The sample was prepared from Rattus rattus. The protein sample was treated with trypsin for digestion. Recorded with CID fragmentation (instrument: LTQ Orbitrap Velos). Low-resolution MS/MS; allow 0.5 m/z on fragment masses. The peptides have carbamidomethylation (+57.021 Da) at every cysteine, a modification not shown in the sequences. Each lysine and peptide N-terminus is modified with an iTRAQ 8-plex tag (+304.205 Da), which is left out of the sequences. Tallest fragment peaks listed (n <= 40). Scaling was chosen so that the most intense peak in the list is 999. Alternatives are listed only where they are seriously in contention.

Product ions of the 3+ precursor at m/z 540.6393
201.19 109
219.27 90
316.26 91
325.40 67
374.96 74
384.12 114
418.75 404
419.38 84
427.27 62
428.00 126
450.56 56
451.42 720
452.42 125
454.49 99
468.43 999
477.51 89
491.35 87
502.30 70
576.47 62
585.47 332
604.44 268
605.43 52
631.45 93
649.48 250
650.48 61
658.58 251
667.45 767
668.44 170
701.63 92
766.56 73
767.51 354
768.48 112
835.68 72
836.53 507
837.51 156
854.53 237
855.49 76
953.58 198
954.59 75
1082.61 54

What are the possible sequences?
ADLYSVESK (firm)

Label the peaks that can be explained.
451.42: y1+ +K
667.45: y3+ +ES
766.56: y4+ +V
427.27: y5++ +S
491.35: b2+ +AD
604.44: b3+ +L
767.51: b4+ +Y
854.53: b5+ +S
428.00: b5++
953.58: b6+ +V
477.51: b6++
1082.61: b7+ +E
585.47: b8++ +S
649.48: y3-H2O+
374.96: y4-H2O++
418.75: b5-H2O++
468.43: b6-H2O++
384.12: y4++ or b4++
836.53: b5-H2O+ or y5-NH3+
452.42: y1+ isotope
605.43: b3+ isotope
668.44: y3+ isotope
768.48: b4+ isotope
855.49: b5+ isotope
954.59: b6+ isotope

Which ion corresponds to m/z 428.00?
Peak m/z 428.00 -> b5++: the first 5 residues (ADLYS), charge 2+.

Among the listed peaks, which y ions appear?
y1, y3, y4 and y5.

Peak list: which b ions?
b2, b3, b4, b5, b6, b7 and b8.

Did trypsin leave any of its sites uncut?
Count: 0.